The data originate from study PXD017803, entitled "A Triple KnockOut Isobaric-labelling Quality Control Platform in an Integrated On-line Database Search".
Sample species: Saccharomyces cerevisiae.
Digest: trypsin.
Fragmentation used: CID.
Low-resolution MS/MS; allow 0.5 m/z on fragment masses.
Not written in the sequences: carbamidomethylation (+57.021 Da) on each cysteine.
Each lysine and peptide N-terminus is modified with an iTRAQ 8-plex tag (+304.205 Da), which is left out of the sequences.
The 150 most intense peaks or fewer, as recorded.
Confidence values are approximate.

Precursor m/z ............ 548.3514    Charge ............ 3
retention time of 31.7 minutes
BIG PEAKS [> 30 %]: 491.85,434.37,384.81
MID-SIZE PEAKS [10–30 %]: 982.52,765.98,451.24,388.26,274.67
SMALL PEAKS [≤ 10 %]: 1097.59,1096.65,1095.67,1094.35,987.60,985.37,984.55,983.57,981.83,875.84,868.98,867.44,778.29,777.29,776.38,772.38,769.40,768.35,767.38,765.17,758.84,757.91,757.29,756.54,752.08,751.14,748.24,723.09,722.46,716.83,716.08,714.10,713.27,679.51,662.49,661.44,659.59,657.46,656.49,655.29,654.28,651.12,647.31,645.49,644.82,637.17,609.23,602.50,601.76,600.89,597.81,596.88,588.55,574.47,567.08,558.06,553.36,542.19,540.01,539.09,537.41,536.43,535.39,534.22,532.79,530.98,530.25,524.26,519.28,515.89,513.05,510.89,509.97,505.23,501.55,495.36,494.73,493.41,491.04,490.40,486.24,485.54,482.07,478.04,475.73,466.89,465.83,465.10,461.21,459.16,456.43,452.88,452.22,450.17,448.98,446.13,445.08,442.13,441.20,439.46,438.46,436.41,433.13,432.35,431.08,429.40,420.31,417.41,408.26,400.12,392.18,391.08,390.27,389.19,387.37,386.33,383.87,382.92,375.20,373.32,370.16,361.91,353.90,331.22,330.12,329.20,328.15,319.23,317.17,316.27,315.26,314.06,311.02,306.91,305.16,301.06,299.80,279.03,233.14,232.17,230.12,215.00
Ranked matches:
#1 PGPVLVDLPK (prob. 99%)
Error: +2.7 ppm
Intensity explained: 75%
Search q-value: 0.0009
Measured neutral mass: 1642.032 Da
Order not fixed by the main ion series: P1-V4
Assigned peaks: y1 (451.24), y2^2 (274.67), y3^2 (331.22), y4 (776.38), y5^2 (438.46), b4 (655.29), b4^2 (328.15), b5 (768.35), b5^2 (384.81), b6^2 (434.37), b7 (982.52), b7^2 (491.85), b8 (1095.67), b9^2 (596.88), y2-H2O (530.25), y1 iso1 (452.22), b5 iso1 (769.40), b7 iso1 (983.57), b8 iso1 (1096.65)